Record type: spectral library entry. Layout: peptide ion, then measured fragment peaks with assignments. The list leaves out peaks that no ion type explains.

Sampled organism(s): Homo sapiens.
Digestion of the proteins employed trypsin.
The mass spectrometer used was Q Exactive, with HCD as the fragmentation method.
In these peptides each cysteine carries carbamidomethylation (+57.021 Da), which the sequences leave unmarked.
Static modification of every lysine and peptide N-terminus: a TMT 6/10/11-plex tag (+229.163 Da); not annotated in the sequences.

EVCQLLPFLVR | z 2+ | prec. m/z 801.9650
(1244.710, 32) (y10),
(1145.655, 37) (y9),
(985.620, 8) (y8),
(972.541, 60) (b6),
(859.457, 70) (b5),
(857.557, 7) (y7),
(831.463, 16) (a5),
(792.964, 6) (precursor-18^2),
(746.371, 83) (b4),
(744.476, 14) (y6),
(631.394, 30) (y5),
(618.313, 23) (b3),
(614.366, 22) (y5-17),
(590.317, 7) (a3),
(458.282, 23) (b2),
(457.281, 14) (internal PFLV),
(430.286, 17) (a2),
(402.181, 13) (internal CQL),
(388.165, 7) (internal VCQ),
(359.213, 74) (b1),
(358.212, 34) (internal LPF),
(331.218, 25) (a1),
(289.097, 8) (internal CQ),
(274.188, 5) (y2),
(257.161, 5) (y2-17),
(245.129, 28) (internal PF),
(230.170, 100) (whole tag),
(217.134, 16) (internal PF-28),
(175.119, 58) (y1),
(158.093, 5) (y1-17),
(133.043, 4) (Imm-C(cam)),
(120.081, 28) (Imm-F)
Certainty: 99%

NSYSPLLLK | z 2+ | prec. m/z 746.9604
(1149.707, 5) (y8),
(1117.646, 8) (b8),
(1004.569, 13) (b7),
(899.614, 11) (y6),
(891.477, 20) (b6),
(863.481, 6) (a6),
(812.580, 27) (y5),
(681.340, 22) (b4),
(663.330, 5) (b4-18),
(653.346, 8) (a4),
(602.443, 10) (y3),
(594.309, 15) (b3),
(566.312, 9) (a3),
(489.360, 20) (y2),
(431.245, 20) (b2),
(403.250, 9) (a2),
(376.275, 63) (y1),
(344.213, 19) (b1),
(324.227, 4) (internal PLL),
(316.218, 4) (a1),
(230.170, 100) (whole tag),
(136.076, 11) (Imm-Y)
Certainty: 99%

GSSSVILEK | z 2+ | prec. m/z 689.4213
(1091.649, 4) (y8),
(1004.621, 5) (y7),
(1002.569, 26) (b8),
(917.590, 4) (y6),
(873.528, 34) (b7),
(830.556, 9) (y5),
(760.441, 56) (b6),
(732.445, 3) (a6),
(731.489, 23) (y4),
(680.418, 5) (precursor-18^2),
(647.358, 48) (b5),
(629.346, 5) (b5-18),
(619.362, 26) (a5),
(618.405, 34) (y3),
(548.288, 34) (b4),
(530.278, 3) (b4-18),
(520.294, 11) (a4),
(505.319, 22) (y2),
(461.257, 15) (b3),
(433.263, 5) (a3),
(376.276, 66) (y1),
(374.224, 11) (b2),
(346.229, 4) (a2),
(287.192, 15) (b1),
(259.197, 10) (a1),
(230.171, 100) (whole tag)
Certainty: 99%